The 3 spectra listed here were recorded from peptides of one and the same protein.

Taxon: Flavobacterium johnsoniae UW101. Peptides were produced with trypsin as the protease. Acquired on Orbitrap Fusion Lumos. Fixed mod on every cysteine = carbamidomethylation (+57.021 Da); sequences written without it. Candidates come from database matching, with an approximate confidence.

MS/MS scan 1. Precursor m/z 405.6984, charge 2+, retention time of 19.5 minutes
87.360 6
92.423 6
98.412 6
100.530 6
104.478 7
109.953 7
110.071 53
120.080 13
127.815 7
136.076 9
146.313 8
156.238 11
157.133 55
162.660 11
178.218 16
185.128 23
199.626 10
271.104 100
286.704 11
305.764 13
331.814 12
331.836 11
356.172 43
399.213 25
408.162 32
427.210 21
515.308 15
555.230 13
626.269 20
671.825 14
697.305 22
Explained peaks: 271.10 [y2 +HD]; 408.16 [y3 +H]; 555.23 [y4 +F]; 626.27 [y5 +A]; 697.31 [y6 +A]; 185.13 [b2 +IA]; 157.13 [a2]; 356.17 [int AFH]; 427.21 [int AAFH]; 110.07 [H immonium]; 120.08 [F immonium]
Possible peptides:
  IAAFHHD (0.99)

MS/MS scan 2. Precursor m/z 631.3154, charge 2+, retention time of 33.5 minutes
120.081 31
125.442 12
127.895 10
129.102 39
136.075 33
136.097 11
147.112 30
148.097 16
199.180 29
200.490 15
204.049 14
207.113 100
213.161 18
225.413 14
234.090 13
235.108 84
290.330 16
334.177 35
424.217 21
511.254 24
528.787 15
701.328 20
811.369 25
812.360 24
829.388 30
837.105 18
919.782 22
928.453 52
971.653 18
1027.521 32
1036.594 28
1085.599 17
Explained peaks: 147.11 [y1 +K]; 424.22 [y3 +NY]; 511.25 [y4 +S]; 701.33 [y5 +W(kyn)]; 829.39 [y6 +Q]; 928.45 [y7 +V]; 1027.52 [y8 +V]; 235.11 [b2 +SF]; 334.18 [b3 +V]; 129.10 [y1-H2O]; 811.37 [y6-H2O]; 812.36 [y6-NH3]; 207.11 [a2]; 120.08 [F immonium]; 136.08 [Y immonium]
Possible peptides:
  SFVVQW(kyn)SNYK (0.90)

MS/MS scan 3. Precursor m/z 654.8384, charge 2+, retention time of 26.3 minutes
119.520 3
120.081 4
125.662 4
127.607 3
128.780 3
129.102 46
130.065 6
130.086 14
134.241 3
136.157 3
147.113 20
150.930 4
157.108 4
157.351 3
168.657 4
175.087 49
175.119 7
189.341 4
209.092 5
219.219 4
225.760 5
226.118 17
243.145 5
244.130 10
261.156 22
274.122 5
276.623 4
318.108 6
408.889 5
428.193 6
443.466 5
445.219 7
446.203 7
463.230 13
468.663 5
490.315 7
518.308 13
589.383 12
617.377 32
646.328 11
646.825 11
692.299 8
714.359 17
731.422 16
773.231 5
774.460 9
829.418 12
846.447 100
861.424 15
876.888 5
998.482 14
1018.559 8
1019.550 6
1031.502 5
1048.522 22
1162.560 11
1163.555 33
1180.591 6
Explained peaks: 147.11 [y1 +K]; 261.16 [y2 +N]; 463.23 [y3 +W(ox)]; 692.30 [y5 +ND]; 518.31 [b4]; 617.38 [b5 +V]; 731.42 [b6 +N]; 846.45 [b7 +D]; 1048.52 [b8 +W(ox)]; 1162.56 [b9 +N]; 129.10 [y1-H2O]; 130.09 [y1-NH3]; 243.15 [y2-H2O]; 244.13 [y2-NH3]; 445.22 [y3-H2O]; 446.20 [y3-NH3]; 829.42 [b7-NH3]; 1031.50 [b8-NH3]; 490.32 [a4]; 589.38 [a5]; 646.33 [precursor-NH3(2+)]; 318.11 [int DW(ox)]; 120.08 [F immonium]; 646.83 [precursor-NH3(2+) iso1]
Possible peptides:
  RTFLVNDW(ox)NK (0.90)

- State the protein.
  Secretion system C-terminal sorting domain-containing protein (Fjoh_2150, A5FHZ4).

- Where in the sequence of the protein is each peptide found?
  IAAFHHD (133-139), SFVVQWSNYK (167-176), RTFLVNDWNK (231-240).

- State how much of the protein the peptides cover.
  Covered residues: 27/356 (8%).